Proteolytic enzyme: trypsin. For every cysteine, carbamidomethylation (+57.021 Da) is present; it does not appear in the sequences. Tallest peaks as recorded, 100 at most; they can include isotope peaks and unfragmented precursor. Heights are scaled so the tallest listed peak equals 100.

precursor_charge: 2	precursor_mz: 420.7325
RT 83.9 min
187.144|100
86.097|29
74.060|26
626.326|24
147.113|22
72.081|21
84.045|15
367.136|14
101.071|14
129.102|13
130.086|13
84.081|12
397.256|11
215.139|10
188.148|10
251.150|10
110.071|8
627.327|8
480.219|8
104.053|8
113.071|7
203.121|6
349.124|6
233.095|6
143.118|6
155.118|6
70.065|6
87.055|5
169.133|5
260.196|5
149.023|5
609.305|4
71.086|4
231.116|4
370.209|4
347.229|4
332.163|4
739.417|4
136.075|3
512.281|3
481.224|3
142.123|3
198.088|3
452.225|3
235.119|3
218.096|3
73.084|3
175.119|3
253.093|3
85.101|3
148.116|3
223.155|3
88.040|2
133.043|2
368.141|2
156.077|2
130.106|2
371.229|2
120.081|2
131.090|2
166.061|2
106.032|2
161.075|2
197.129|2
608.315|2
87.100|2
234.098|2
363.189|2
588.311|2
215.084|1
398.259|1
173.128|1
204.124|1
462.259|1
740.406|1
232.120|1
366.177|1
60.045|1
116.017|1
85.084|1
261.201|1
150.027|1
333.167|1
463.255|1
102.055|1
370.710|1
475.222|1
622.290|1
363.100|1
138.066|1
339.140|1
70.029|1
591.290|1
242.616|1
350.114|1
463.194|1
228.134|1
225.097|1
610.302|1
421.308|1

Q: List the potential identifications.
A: TLNDHLK
Conf.: 99%

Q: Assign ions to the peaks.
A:
m/z 74.06: a1
m/z 84.08: K-NH3 immonium
m/z 85.08: K-NH3 immonium M+1
m/z 86.10: L/I immonium
m/z 87.06: N immonium
m/z 87.10: L/I immonium M+1
m/z 88.04: D immonium
m/z 110.07: H immonium
m/z 129.10: y1-H2O
m/z 130.09: y1-NH3
m/z 130.11: y1-H2O M+1
m/z 131.09: y1-NH3 M+1
m/z 147.11: y1
m/z 148.12: y1 M+1
m/z 187.14: a2
m/z 188.15: a2 M+1
m/z 197.13: b2-H2O
m/z 215.14: b2
m/z 223.16: int. HL-CO
m/z 225.10: int. DH-CO
m/z 228.13: int. LN
m/z 251.15: int. HL
m/z 253.09: int. DH
m/z 260.20: y2
m/z 261.20: y2 M+1
m/z 366.18: int. DHL
m/z 367.14: int. NDH
m/z 368.14: int. NDH M+1
m/z 370.21: y6(2+)
m/z 370.71: y6(2+) M+1
m/z 397.26: y3
m/z 398.26: y3 M+1
m/z 480.22: int. LNDH
m/z 481.22: int. LNDH M+1
m/z 512.28: y4
m/z 608.32: y5-H2O
m/z 609.31: y5-NH3
m/z 626.33: y5
m/z 627.33: y5 M+1
m/z 739.42: y6

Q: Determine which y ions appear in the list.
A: y1, y2, y3, y4, y5 and y6.

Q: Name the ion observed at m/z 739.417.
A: Identity of m/z 739.417: y6 - the last 6 residues (LNDHLK), charge 1+.